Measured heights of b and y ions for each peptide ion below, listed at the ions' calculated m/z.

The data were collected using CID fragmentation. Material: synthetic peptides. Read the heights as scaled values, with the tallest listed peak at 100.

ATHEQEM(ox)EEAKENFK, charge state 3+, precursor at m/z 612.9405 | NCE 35
peak 173.092 / 1 <b2>
peak 204.616 / 1 <y3++>
peak 220.100 / 1 <b4++>
peak 269.137 / 1 <y4++>
peak 284.130 / 1 <b5++>
peak 294.181 / 3 <y2>
peak 310.151 / 10 <b3>
peak 333.184 / 2 <y5++>
peak 348.651 / 1 <b6++>
peak 368.703 / 26 <y6++>
peak 408.224 / 8 <y3>
peak 422.169 / 3 <b7++>
peak 433.224 / 6 <y7++>
peak 439.194 / 11 <b4>
peak 486.690 / 3 <b8++>
peak 497.746 / 4 <y8++>
peak 537.267 / 17 <y4>
peak 551.211 / 4 <b9++>
peak 567.252 / 6 <b5>
peak 571.263 / 16 <y9++>
peak 586.730 / 62 <b10++>
peak 635.785 / 12 <y10++>
peak 650.777 / 2 <b11++>
peak 665.362 / 13 <y5>
peak 696.295 / 14 <b6>
peak 699.814 / 34 <y11++>
peak 715.299 / 6 <b12++>
peak 736.399 / 22 <y6>
peak 764.335 / 100 <y12++>
peak 772.320 / 10 <b13++>
peak 832.865 / 73 <y13++>
peak 843.330 / 5 <b7>
peak 845.854 / 15 <b14++>
peak 865.441 / 10 <y7>
peak 883.388 / 2 <y14++>
peak 972.373 / 6 <b8>
peak 994.484 / 5 <y8>
peak 1101.415 / 8 <b9>
peak 1141.519 / 1 <y9>
peak 1172.452 / 6 <b10>
peak 1270.562 / 1 <y10>
peak 1300.547 / 1 <b11>
peak 1398.621 / 1 <y11>
peak 1429.590 / 1 <b12>
peak 1527.663 / 1 <y12>
peak 1543.633 / 1 <b13>

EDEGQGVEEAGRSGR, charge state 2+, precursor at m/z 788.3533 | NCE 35
peak 232.140 / 1 <y2>
peak 245.077 / 1 <b2>
peak 319.172 / 2 <y3>
peak 366.691 / 1 <y7++>
peak 374.119 / 1 <b3>
peak 431.141 / 1 <b4>
peak 431.212 / 1 <y8++>
peak 475.274 / 1 <y4>
peak 480.746 / 1 <y9++>
peak 509.257 / 3 <y10++>
peak 532.295 / 1 <y5>
peak 559.199 / 1 <b5>
peak 573.286 / 1 <y11++>
peak 601.797 / 34 <y12++>
peak 603.332 / 8 <y6>
peak 616.221 / 1 <b6>
peak 629.271 / 1 <b12++>
peak 666.319 / 100 <y13++>
peak 701.297 / 1 <b14++>
peak 715.289 / 6 <b7>
peak 723.832 / 16 <y14++>
peak 732.375 / 6 <y7>
peak 844.332 / 7 <b8>
peak 861.417 / 2 <y8>
peak 960.486 / 1 <y9>
peak 973.375 / 1 <b9>
peak 1017.507 / 1 <y10>
peak 1044.412 / 1 <b10>
peak 1101.433 / 1 <b11>
peak 1145.566 / 1 <y11>
peak 1202.587 / 1 <y12>
peak 1257.534 / 1 <b12>
peak 1331.630 / 1 <y13>
peak 1344.566 / 1 <b13>
peak 1401.588 / 1 <b14>
peak 1446.657 / 1 <y14>

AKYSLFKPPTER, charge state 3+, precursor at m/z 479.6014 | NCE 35
peak 152.584 / 1 <y2++>
peak 175.119 / 1 <y1>
peak 182.105 / 1 <b3++>
peak 200.139 / 7 <b2>
peak 251.635 / 1 <y4++>
peak 282.163 / 1 <b5++>
peak 300.161 / 30 <y5++>
peak 304.162 / 1 <y2>
peak 355.697 / 1 <b6++>
peak 363.203 / 3 <b3>
peak 364.208 / 3 <y6++>
peak 405.209 / 1 <y3>
peak 419.745 / 1 <b7++>
peak 437.743 / 3 <y7++>
peak 450.235 / 2 <b4>
peak 468.271 / 7 <b8++>
peak 494.285 / 3 <y8++>
peak 502.262 / 10 <y4>
peak 516.797 / 1 <b9++>
peak 537.801 / 17 <y9++>
peak 563.319 / 3 <b5>
peak 567.321 / 1 <b10++>
peak 599.315 / 32 <y5>
peak 619.332 / 100 <y10++>
peak 631.843 / 2 <b11++>
peak 683.380 / 2 <y11++>
peak 710.387 / 9 <b6>
peak 727.410 / 2 <y6>
peak 838.482 / 8 <b7>
peak 874.478 / 1 <y7>
peak 935.535 / 1 <b8>
peak 987.562 / 1 <y8>